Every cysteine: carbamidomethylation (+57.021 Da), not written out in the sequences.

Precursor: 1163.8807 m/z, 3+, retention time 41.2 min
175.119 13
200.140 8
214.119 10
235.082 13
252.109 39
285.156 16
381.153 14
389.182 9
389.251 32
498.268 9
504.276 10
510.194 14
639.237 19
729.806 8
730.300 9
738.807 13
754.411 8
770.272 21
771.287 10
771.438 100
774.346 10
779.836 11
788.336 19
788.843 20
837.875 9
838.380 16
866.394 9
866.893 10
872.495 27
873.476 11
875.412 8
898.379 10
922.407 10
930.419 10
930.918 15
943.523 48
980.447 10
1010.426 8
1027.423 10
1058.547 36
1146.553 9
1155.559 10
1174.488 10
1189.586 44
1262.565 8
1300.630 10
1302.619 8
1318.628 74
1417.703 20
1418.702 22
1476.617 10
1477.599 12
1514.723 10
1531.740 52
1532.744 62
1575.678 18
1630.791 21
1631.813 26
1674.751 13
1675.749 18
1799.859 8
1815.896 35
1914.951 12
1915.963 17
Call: NHEEEMKEFSSQVVGQVNVEMDATPGIDLTR
Confidence in the match: confident, 99%
Other contenders: none found
Theoretical neutral mass: 3488.6188 Da
Precursor error: +0.4 ppm
Backbone bonds with an ion: 24 of 30
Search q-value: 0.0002
Precursor neutral mass: 3488.620 Da
Order taken from the database: N1-H2, S10-Q12, P25-I27, L29-T30
Peak annotations:
y1: 175.119
VN internal: 214.119
b2-17: 235.082
b2: 252.109
VGQ internal: 285.156
b3: 381.153
y3: 389.251
y4: 504.276
b4: 510.194
b5: 639.237
b12-18^2: 729.806
b12-17^2: 730.300
b12^2: 738.807
y7-17: 754.411
b6: 770.272
y7: 771.438
b13-17^2: 779.836
b13^2: 788.336
b13^2 13C: 788.843
b14^2: 837.875
b14^2 13C: 838.380
b15^2: 866.394
b15^2 13C: 866.893
y8: 872.495
b7: 898.379
b16^2: 930.419
b16^2 13C: 930.918
y9: 943.523
b8: 1027.423
y10: 1058.547
b9: 1174.488
y11: 1189.586
y12-18: 1300.630
y12: 1318.628
y13: 1417.703
y13 13C: 1418.702
b12: 1476.617
y14-17: 1514.723
y14: 1531.740
y14 13C: 1532.744
b13: 1575.678
y15: 1630.791
b14: 1674.751
b14 13C: 1675.749
y17: 1815.896
y18: 1914.951
y18 13C: 1915.963

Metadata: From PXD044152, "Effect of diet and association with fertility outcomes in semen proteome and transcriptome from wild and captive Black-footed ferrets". Species sampled: Mustela nigripes. Semen pellets lysed in RIPA buffer with protease/phosphatase inhibitors; S-Trap tryptic digestion; C18 nanoLC (60 min) on Orbitrap Exploris 480, data-dependent top-30 HCD acquisition; label-free quantification with MSFragger/IonQuant. Recorded for this sample: material: semen (pooled by diet group); method: C18 nanoLC 60 min, Orbitrap Exploris 480, data-dependent acquisition. Digestion: trypsin.